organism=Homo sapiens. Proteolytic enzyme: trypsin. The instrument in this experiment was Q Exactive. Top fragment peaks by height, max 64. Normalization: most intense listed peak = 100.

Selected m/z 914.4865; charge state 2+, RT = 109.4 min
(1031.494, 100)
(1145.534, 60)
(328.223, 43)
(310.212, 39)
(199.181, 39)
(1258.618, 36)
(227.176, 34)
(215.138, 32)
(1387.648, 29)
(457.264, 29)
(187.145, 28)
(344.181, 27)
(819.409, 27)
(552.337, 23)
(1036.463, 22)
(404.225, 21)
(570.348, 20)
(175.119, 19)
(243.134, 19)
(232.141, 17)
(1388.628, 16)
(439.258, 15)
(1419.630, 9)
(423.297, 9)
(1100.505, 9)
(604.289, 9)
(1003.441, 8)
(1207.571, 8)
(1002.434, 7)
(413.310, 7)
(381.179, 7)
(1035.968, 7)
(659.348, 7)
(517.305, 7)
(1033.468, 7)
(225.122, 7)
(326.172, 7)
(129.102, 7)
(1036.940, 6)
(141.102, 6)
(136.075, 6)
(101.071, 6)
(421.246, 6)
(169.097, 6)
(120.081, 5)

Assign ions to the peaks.
y1 +R = 175.119; y3 +TQ = 404.225; y4 +I = 517.305; y7 +C[Carbamidomethyl]AA = 819.409; y9 +PD = 1031.494; y10 +N = 1145.534; y11 +I = 1258.618; y12 +E = 1387.648; b2 +LI = 227.176; b3 +T = 328.223; b5 +IE = 570.348; b3-H2O = 310.212; b4-H2O = 423.297; b5-H2O = 552.337; a2 = 199.181; int(IT-CO) = 187.145; int(IT) = 215.138; int(IE-H2O) = 225.122; int(IE) = 243.134; int(TIE-H2O) = 326.172; int(TIE) = 344.181; int(ITIE) = 457.264; Imm-Q = 101.071

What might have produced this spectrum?
1) LITIEINPDC[Carbamidomethyl]AAITQR (confident, 99%)

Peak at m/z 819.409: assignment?
The peak at m/z 819.409 is y7: the last 7 residues (CAAITQR), charge 1+.